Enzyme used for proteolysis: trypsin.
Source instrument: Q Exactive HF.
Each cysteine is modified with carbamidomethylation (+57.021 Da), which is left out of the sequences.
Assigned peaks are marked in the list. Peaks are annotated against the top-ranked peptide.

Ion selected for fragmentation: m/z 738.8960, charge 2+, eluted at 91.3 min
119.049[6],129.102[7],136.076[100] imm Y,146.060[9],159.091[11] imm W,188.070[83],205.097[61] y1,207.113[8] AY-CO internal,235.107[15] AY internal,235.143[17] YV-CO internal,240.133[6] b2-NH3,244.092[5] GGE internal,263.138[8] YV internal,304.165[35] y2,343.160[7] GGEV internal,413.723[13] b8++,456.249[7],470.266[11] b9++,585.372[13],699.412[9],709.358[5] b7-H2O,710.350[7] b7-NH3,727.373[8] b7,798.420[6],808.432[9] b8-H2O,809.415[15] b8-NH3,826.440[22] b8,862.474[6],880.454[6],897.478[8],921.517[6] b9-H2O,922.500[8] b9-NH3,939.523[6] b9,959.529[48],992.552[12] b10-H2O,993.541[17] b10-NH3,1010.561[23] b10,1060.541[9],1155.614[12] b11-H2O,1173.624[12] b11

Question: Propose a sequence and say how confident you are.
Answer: QKNIGGEVIAYVW - very strong, 99%
Likely also present: MNEQVSYLYQPYNPSILR (3+), giving y5 585.372, y6 699.412, y7 862.474, y8 959.529